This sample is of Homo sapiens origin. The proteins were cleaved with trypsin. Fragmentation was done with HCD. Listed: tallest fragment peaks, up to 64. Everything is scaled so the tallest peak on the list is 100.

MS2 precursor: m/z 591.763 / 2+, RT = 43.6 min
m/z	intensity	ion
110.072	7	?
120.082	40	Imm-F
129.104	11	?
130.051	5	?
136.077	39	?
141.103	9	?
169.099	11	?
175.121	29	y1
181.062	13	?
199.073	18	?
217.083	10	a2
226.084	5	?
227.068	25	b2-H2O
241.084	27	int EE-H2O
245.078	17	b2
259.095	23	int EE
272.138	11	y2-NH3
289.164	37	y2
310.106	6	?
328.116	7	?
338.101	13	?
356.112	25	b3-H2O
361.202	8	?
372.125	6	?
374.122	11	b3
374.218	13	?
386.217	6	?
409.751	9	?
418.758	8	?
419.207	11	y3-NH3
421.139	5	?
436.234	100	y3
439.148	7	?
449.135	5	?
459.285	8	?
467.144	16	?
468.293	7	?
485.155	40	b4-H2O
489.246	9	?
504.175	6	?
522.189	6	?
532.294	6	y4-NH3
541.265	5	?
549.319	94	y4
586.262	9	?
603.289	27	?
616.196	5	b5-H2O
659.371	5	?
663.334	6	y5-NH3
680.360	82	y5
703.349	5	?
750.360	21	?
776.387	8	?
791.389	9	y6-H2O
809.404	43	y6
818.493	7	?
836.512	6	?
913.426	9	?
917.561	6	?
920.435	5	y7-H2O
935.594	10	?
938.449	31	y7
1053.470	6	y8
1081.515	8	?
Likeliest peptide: EN[+0.9840]EEMLFNR (0.99)
Modified residues: deamidation on N2
Formula: C49H75N13O19S
Theoretical neutral mass: 1181.5023 Da
Intensity explained: 64%
Bonds covered: 8 of 8
Source protein: Carboxypeptidase A2 (CPA2, P48052)
Location: 102-110
Precursor neutral mass: 1181.511 Da